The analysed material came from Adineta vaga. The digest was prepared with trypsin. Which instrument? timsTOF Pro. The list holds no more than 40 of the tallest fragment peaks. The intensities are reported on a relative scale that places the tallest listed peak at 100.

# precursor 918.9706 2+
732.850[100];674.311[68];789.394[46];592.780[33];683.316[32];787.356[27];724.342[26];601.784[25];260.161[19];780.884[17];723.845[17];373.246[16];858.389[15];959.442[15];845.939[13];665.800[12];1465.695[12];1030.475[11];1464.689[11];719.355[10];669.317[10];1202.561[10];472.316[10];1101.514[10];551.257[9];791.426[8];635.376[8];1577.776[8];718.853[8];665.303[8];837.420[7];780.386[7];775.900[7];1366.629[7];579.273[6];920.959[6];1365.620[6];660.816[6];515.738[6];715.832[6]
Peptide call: KNNNC(cam)GVATAATYVIIQ 99%
PTMs: carbamidomethylation on C5 | Formula: C78H129N23O26S | Mass error: +3.6 ppm | Matched intensity: 87% | Cleavages seen: 10 of 16 | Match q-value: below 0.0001 | Stretches of unproven order: K1-V7
Annotation: 732.850 -> b14++ | 674.311 -> b13-H2O++ | 789.394 -> b15++ | 592.780 -> b12-H2O++ | 683.316 -> b13++ | 787.356 -> b7 | 724.342 -> b14-NH3++ | 601.784 -> b12++ | 260.161 -> y2 | 780.884 -> b15-NH3++ | 723.845 -> b14-H2O++ | 373.246 -> y3 | 858.389 -> b8 | 959.442 -> b9 | 845.939 -> b16++ | 1465.695 -> b14 isotope | 1030.475 -> b10 | 1464.689 -> b14 | 1202.561 -> b12 | 472.316 -> y4 | 1101.514 -> b11 | 551.257 -> b11++ | 635.376 -> y5 | 1577.776 -> b15 | 837.420 -> b16-NH3++ | 780.386 -> b15-H2O++ | 1366.629 -> b13 isotope | 1365.620 -> b13 | 515.738 -> b10++